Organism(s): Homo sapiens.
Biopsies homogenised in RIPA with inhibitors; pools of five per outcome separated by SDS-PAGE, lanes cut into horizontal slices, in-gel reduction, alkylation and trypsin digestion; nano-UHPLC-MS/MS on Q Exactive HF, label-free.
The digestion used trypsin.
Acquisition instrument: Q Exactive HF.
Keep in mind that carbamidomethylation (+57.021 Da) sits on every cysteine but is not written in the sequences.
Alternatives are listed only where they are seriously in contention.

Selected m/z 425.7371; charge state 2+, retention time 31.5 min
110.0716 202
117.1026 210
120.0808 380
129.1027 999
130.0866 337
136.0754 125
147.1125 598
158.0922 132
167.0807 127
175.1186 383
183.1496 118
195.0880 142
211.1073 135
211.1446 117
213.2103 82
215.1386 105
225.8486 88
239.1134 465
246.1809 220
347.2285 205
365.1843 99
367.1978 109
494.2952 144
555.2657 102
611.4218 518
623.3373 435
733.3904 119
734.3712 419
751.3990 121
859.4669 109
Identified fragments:
m/z 120.0808: immonium F
m/z 129.1027: y1-18
m/z 130.0866: y1-17
m/z 147.1125: y1
m/z 211.1073: b2-17
m/z 246.1809: y2
m/z 347.2285: y3
m/z 367.1978: y6-18^2+
m/z 494.2952: y4
m/z 623.3373: y5
m/z 733.3904: y6-18
m/z 734.3712: y6-17
m/z 751.3990: y6
Best hit: VQEFTVK
How sure: 0.99
Not ruled out: none
Mods: none
Chemical formula: C39H63N9O12
Precursor error: +0.0 ppm
Backbone bonds with an ion: 6 of 6
Precursor neutral mass: 849.460 Da
Stretches of unproven order: none